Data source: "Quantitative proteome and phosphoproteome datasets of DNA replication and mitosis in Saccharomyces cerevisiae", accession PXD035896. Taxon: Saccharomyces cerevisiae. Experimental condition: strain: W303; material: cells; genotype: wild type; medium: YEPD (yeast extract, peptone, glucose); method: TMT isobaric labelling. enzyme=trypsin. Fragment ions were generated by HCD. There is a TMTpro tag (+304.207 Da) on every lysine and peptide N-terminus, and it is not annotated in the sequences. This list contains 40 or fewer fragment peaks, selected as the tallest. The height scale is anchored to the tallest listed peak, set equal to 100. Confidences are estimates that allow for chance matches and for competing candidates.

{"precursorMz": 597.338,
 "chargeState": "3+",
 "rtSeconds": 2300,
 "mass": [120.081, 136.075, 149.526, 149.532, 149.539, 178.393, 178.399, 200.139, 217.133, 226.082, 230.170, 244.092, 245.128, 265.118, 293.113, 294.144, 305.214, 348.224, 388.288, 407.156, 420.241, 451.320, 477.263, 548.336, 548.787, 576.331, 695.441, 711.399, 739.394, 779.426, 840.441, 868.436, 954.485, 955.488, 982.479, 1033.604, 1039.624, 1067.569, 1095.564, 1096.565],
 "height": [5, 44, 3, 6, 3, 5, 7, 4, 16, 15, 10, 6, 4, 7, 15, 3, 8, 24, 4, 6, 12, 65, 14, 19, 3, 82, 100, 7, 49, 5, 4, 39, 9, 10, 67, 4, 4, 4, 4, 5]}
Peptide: DGVYENIPFK, 0.99
PTMs: only the fixed ones
From protein: Cytochrome c oxidase subunit 8, mitochondrial (COX8, P04039)
Protein positions: 32-41
Species: Saccharomyces cerevisiae
Observed mass: 1788.992 Da
Explained peaks: 451.320 -> y1 | 695.441 -> y3 | 348.224 -> y3++ | 420.241 -> b1 | 477.263 -> b2 | 576.331 -> b3 | 739.394 -> b4 | 868.436 -> b5 | 982.479 -> b6 | 1095.564 -> b7 | 1033.604 -> y6-H2O | 548.336 -> a3 | 711.399 -> a4 | 840.441 -> a5 | 954.485 -> a6 | 1067.569 -> a7 | 217.133 -> int PF-CO | 226.082 -> int EN-H2O | 244.092 -> int EN | 245.128 -> int PF | 265.118 -> int YE-CO | 293.113 -> int YE | 407.156 -> int YEN | 120.081 -> immonium F | 136.075 -> immonium Y | 305.214 -> whole tag | 955.488 -> a6 isotope | 1096.565 -> b7 isotope